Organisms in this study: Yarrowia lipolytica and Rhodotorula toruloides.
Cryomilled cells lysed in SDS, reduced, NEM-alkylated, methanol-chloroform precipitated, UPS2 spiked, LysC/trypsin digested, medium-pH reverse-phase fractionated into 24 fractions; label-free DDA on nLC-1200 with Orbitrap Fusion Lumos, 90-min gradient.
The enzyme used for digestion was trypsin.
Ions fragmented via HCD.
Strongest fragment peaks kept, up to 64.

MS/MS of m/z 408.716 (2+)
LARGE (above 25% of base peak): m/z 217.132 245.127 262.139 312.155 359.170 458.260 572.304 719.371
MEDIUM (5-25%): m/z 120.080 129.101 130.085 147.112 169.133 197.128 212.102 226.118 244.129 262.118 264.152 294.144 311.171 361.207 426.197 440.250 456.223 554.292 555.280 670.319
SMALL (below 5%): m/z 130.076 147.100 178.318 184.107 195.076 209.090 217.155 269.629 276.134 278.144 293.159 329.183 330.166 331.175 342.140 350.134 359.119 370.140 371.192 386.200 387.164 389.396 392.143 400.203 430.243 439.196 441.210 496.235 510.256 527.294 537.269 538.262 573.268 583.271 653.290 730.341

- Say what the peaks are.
  147.112 [y1 +K] | 262.139 [y2 +D] | 361.207 [y3 +V] | 458.260 [y4 +P] | 572.304 [y5 +N] | 719.371 [y6 +F] | 245.127 [b2 +PF] | 359.170 [b3 +N] | 456.223 [b4 +P] | 670.319 [b6 +VD] | 129.101 [y1-H2O] | 130.085 [y1-NH3] | 244.129 [y2-H2O] | 440.250 [y4-H2O] | 554.292 [y5-H2O] | 555.280 [y5-NH3] | 278.144 [y5-NH3++] | 342.140 [b3-NH3] | 439.196 [b4-NH3] | 538.262 [b5-NH3] | 653.290 [b6-NH3] | 217.132 [a2] | 331.175 [a3] | 400.203 [p-NH3++] | 169.133 [int(PV-CO)] | 184.107 [int(NP-CO)] | 197.128 [int(PV)] | 212.102 [int(NP)] | 262.118 [int(FN)] | 311.171 [int(NPV)] | 312.155 [int(PVD)] | 426.197 [int(NPVD)] | 120.080 [imm(F)]

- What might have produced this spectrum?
  PFNPVDK [near certain, 99%]